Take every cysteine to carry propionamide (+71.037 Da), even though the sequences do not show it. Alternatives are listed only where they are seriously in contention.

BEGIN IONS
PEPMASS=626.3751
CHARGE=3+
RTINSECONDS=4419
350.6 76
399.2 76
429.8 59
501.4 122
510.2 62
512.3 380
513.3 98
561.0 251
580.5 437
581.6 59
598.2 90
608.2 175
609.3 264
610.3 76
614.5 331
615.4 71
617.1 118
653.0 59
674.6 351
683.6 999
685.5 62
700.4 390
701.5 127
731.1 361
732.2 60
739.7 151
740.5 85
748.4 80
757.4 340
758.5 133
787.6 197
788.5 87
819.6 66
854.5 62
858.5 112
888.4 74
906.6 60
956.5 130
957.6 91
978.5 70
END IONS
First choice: VN[Deamidated]AIIPPLSLTGPTLTIR (85%)
PTMs: deamidation on N2
Explained intensity: 68%
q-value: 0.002
Measured neutral mass: 1876.103 Da
What each peak is: 700.4 [y6] | 350.6 [y6^2] | 757.4 [y7] | 858.5 [y8] | 429.8 [y8^2] | 683.6 [y13^2] | 399.2 [b4] | 512.3 [b5] | 609.3 [b6] | 819.6 [b8] | 906.6 [b9] | 561.0 [b11^2] | 674.6 [y13-H2O^2] | 787.6 [y15-H2O^2] | 888.4 [b9-H2O] | 501.4 [b10-H2O^2] | 580.5 [b12-H2O^2] | 513.3 [b5 13C] | 610.3 [b6 13C] | 701.5 [y6 13C] | 758.5 [y7 13C]

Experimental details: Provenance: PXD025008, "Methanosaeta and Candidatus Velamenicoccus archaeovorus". Sample details: run type: fraction series; organism: Methanosaeta and Candidatus Velamenicoccus archaeovorus (enrichment culture); material: cells; medium: methanogenic medium with limonene as carbon source; extract: 10 000 S pellet (10kS cells); fraction: gel slice 04. The digestion used trypsin. The instrument in this experiment was LTQ Orbitrap Velos; ions were fragmented by CID. Low-resolution MS/MS; allow 0.5 m/z on fragment masses.